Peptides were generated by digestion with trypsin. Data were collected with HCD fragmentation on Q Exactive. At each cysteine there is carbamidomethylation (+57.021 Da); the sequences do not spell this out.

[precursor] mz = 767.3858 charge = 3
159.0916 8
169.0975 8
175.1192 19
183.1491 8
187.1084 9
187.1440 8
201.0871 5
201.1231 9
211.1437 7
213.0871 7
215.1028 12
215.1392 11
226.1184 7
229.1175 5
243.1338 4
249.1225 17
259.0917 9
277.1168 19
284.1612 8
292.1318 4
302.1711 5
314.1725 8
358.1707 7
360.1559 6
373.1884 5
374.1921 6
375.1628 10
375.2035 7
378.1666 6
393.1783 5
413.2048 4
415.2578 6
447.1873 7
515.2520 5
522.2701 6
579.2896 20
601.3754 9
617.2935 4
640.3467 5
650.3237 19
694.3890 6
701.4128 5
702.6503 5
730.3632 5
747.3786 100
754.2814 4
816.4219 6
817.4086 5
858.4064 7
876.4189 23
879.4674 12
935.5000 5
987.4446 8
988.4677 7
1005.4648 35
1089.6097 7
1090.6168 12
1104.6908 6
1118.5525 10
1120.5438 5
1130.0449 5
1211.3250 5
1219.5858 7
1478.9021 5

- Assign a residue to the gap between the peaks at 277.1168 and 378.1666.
  The gap comes to 101.0498. The residue that fits is threonine (T), residue mass 101.0477.

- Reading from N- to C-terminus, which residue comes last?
  R (arginine).

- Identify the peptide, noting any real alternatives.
  1. FETSLLVSGFTIEEPAGFAER | 99%

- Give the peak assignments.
  - internal PA, 169.0975
- y1, 175.1192
- internal VS, 187.1084
- internal TI-CO, 187.1440
- internal AE, 201.0871
- internal SL, 201.1231
- internal TI, 215.1392
- internal PAG, 226.1184
- internal IE, 243.1338
- a2, 249.1225
- internal EE, 259.0917
- b2, 277.1168
- internal TSL-H2O, 284.1612
- internal SGF, 292.1318
- internal TSL, 302.1711
- y3-NH3, 358.1707
- b3-H2O, 360.1559
- internal PAGF, 373.1884
- y7++, 374.1921
- y3, 375.2035
- b3, 378.1666
- internal SGFT, 393.1783
- internal TSLL, 415.2578
- b4-H2O, 447.1873
- y4, 522.2701
- y5, 579.2896
- y6, 650.3237
- y7-NH3, 730.3632
- y7, 747.3786
- y8-H2O, 858.4064
- y8, 876.4189
- y9-H2O, 987.4446
- y9, 1005.4648
- y10, 1118.5525
- y11, 1219.5858